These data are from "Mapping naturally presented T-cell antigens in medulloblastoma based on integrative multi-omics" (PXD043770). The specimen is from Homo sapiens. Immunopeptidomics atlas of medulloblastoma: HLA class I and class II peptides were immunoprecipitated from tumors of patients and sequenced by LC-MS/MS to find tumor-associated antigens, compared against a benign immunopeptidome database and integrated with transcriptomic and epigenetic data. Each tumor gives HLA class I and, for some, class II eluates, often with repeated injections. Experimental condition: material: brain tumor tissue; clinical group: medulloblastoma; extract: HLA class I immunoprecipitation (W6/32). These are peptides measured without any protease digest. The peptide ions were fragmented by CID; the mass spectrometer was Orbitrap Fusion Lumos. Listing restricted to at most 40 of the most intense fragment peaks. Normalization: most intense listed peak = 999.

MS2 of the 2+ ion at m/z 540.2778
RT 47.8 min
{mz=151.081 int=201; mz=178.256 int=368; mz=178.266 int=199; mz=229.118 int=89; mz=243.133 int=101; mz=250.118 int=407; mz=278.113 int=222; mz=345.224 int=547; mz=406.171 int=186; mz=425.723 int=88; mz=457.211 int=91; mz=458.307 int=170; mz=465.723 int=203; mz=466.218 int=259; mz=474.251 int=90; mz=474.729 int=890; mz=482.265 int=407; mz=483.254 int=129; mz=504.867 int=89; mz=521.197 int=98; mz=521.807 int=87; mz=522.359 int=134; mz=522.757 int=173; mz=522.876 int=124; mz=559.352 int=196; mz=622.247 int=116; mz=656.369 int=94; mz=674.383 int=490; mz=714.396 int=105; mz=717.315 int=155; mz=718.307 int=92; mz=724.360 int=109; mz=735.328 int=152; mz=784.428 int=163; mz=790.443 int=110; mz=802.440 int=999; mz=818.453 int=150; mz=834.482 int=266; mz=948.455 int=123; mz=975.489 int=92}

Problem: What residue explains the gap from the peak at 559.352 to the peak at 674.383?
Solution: The gap comes to 115.031. The residue that fits is aspartate (D), residue mass 115.027.

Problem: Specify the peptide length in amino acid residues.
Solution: Number of residues: 9.

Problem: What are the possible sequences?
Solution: NYQDTIGRL (99%)

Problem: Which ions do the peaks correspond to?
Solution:
345.224: y3
458.307: y4
559.352: y5
674.383: y6
802.440: y7
483.254: y8++
278.113: b2
406.171: b3
521.197: b4
622.247: b5
735.328: b6
948.455: b8
474.729: b8++
656.369: y6-H2O
784.428: y7-H2O
474.251: y8-H2O++
717.315: b6-H2O
718.307: b6-NH3
465.723: b8-H2O++
466.218: b8-NH3++
250.118: a2